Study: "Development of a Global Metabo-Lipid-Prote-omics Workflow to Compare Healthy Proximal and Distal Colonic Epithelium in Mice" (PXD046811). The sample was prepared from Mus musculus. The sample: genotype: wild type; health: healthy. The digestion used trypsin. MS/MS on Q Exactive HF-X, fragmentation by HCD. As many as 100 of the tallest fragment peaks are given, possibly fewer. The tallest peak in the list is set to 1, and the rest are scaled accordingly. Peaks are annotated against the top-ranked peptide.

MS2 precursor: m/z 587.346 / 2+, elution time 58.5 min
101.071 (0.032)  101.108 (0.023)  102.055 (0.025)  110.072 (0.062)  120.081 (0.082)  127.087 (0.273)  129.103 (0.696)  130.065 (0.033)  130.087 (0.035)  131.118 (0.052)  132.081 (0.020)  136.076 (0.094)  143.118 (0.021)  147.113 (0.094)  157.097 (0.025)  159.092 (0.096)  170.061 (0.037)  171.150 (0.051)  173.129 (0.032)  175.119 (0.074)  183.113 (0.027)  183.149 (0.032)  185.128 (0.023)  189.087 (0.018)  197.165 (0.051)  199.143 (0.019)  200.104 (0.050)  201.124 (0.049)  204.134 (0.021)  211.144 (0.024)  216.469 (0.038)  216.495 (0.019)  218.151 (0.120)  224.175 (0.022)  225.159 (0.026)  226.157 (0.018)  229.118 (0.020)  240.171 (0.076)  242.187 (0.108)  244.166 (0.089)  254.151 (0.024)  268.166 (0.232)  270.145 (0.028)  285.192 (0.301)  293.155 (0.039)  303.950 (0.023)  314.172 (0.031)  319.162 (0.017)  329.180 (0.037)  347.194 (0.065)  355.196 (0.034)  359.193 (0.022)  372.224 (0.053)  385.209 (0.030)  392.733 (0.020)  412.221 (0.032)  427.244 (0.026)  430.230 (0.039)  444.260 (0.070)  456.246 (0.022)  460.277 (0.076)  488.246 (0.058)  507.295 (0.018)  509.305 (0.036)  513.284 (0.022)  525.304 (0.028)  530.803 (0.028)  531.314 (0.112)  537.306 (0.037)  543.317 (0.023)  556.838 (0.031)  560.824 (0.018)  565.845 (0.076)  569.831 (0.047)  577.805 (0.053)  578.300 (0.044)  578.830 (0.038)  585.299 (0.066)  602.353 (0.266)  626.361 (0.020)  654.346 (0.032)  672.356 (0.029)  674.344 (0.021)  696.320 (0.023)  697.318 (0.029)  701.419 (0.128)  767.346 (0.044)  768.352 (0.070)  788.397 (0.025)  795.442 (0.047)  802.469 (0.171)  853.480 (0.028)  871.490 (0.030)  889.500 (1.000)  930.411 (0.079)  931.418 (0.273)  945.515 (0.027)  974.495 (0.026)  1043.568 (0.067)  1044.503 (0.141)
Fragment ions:
mz,ion
147.113,y1 +K
218.151,y2 +A
347.194,y3 +E
460.277,y4 +L
531.314,y5 +A
602.353,y6 +A
701.419,y7 +V
802.469,y8 +T
889.500,y9 +S
530.803,y10^2+ +K(+43.01)
285.192,b2 +LK(+43.01)
372.224,b3 +S
129.103,y1-H2O
130.087,y1-NH3
201.124,y2-NH3
329.180,y3-H2O
392.733,y8-H2O^2+
871.490,y9-H2O
1043.568,y10-NH3
268.166,b2-NH3
355.196,b3-NH3
456.246,b4-NH3
578.830,prec-NH3^2+
185.128,int AL
189.087,int ST
314.172,int ALE
359.193,int STVA
385.209,int AALE
101.108,Imm-K
102.055,Imm-E
Possible peptides: {"LK(+43.01)STVAALEAK": "fairly high"}
Molecular formula: C51H92N14O17
Share of listed intensity explained: 53%
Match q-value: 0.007
Species: Mus musculus
Stretches of unproven order: none